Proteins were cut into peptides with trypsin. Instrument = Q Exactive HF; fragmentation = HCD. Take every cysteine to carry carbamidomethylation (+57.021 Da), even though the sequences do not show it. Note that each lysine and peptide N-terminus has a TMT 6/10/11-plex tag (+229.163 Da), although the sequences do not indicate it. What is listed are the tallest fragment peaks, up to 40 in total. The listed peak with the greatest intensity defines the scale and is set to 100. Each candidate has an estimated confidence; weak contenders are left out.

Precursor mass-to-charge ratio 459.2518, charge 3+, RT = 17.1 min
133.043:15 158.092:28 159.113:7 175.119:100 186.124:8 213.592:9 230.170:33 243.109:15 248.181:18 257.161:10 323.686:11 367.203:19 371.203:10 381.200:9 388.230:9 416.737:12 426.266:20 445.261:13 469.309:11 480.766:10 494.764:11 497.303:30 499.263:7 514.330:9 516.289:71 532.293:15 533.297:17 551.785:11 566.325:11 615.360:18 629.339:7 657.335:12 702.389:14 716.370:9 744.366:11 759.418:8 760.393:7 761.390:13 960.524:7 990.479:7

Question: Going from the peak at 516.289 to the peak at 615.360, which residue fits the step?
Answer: The peaks are 99.071 apart, matching valine (V) with residue mass 99.068.

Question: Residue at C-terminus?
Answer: R (arginine).

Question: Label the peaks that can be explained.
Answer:
175.119	y1 +R
388.230	y3 +NV
516.289	y5 +GA
615.360	y6 +V
702.389	y7 +S
990.479	y10 +GAC
514.330	b3 +RGA
761.390	b5 +CS
381.200	b5^2+
494.764	b8^2+ +VGA
551.785	b9^2+ +N
158.092	y1-17
257.161	y2-17
371.203	y3-17
499.263	y5-17
426.266	b2-17
497.303	b3-17
657.335	b4-17
744.366	b5-17
243.109	int. GAN
133.043	imm(C(cam))
230.170	intact tag

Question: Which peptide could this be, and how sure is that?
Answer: RGACSVGANVR
Match probability: 0.99

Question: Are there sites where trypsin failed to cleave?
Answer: Number missed: 1, directly after R1.